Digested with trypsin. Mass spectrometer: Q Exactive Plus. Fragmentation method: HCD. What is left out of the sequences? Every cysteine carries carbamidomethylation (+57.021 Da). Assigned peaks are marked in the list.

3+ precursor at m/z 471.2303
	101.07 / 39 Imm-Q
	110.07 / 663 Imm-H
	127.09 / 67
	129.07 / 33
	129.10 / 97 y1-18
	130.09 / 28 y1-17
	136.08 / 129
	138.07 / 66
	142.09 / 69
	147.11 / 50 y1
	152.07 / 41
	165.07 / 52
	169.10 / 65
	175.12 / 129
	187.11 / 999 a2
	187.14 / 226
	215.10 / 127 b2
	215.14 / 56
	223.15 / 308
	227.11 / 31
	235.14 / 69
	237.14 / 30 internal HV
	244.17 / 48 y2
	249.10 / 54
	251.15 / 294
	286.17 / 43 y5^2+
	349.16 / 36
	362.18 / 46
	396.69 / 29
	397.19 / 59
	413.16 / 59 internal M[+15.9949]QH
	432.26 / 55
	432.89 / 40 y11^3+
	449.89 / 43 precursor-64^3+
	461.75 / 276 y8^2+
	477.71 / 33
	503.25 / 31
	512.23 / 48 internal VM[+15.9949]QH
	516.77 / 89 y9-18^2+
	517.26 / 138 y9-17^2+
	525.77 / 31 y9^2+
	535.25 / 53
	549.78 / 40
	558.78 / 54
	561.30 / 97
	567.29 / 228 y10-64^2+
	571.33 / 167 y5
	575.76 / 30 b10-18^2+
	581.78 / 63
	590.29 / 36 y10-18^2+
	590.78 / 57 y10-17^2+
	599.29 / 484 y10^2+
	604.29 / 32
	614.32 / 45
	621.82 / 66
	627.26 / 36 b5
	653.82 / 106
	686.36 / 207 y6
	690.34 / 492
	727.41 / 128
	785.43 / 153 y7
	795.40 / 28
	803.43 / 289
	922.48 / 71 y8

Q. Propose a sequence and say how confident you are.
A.
  DVM[+15.9949]QHVDGNRPK (near certain)